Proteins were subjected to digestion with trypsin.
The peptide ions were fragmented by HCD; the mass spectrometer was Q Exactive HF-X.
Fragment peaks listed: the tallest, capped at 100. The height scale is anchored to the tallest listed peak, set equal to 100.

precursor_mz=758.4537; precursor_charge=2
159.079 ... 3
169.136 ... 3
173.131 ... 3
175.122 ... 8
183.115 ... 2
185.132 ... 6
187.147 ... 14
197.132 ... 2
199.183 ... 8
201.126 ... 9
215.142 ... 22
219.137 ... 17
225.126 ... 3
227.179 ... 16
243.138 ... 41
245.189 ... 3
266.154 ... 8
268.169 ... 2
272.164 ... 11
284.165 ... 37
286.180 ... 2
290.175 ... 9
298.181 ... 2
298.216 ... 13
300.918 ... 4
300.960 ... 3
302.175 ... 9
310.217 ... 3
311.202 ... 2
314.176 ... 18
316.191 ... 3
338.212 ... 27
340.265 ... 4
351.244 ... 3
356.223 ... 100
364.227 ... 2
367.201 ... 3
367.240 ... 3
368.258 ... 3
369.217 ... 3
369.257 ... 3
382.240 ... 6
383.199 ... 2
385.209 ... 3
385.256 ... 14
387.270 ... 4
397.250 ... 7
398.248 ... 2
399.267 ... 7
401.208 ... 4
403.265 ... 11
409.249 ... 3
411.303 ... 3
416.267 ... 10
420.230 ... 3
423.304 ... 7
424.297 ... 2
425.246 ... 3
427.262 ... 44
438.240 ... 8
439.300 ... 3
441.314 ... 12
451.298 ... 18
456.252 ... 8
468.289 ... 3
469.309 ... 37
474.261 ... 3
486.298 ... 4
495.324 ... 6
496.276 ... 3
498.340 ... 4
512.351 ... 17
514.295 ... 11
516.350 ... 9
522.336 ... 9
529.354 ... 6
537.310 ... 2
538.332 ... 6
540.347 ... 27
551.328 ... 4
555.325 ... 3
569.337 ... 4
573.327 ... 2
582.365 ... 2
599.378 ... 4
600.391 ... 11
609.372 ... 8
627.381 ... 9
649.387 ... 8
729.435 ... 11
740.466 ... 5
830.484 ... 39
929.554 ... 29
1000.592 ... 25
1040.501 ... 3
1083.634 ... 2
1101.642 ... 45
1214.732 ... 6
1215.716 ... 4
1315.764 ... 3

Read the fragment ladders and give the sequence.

From precursor m/z 758.4537 and charge 2+, the neutral mass comes to 1514.893 Da.

y ladder as read from the C-terminus, with water plus a proton (19.018) as the base:
y1 175.122: +156.104 = R
y3 416.267: +241.145 = a gap consistent with L/I + Q
y4 529.354: +113.087 = L/I
y5 600.391: +71.037 = A
y6 729.435: +129.044 = E
y7 830.484: +101.049 = T
y8 929.554: +99.070 = V
y9 1000.592: +71.038 = A
y10 1101.642: +101.050 = T
y11 1214.732: +113.090 = L/I
y12 1315.764: +101.032 = T
Step from the last y ion to MH+: 200.14 = unidentified residues

Start at 1.007 (a proton) and follow the b series from the N-terminus:
b2 201.126: +200.119 = a gap consistent with L/I + S, or T + V
b3 302.175: +101.049 = T

Partial sequence: [200.119]TLTAVTEAL[241.145]R. L = Leu or Ile.

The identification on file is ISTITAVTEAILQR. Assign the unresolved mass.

IS weighs 200.116, for the gap of 200.119.
LQ weighs 241.143, for the gap of 241.145.
Its calculated mass is 1514.867 Da, and the precursor gives 1514.893.

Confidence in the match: 99%
Marked peaks: 173.131 is a2, 175.122 is y1, 183.115 is b2-H2O, 201.126 is b2, 268.169 is ITA-H2O internal, 272.164 is TAV internal, 284.165 is b3-H2O, 286.180 is ITA internal, 298.181 is TIT-H2O internal, 298.216 is AIL internal, 302.175 is b3, 314.176 is EAI internal, 316.191 is TIT internal, 397.250 is b4-H2O, 401.208 is AVTE internal, 416.267 is y3, 427.262 is EAIL internal, 529.354 is y4, 551.328 is y10²⁺, 569.337 is b6-H2O, 600.391 is y5, 649.387 is y12-H2O²⁺, 729.435 is y6, 830.484 is y7, 929.554 is y8, 1000.592 is y9, 1083.634 is y10-H2O, 1101.642 is y10, 1214.732 is y11, 1315.764 is y12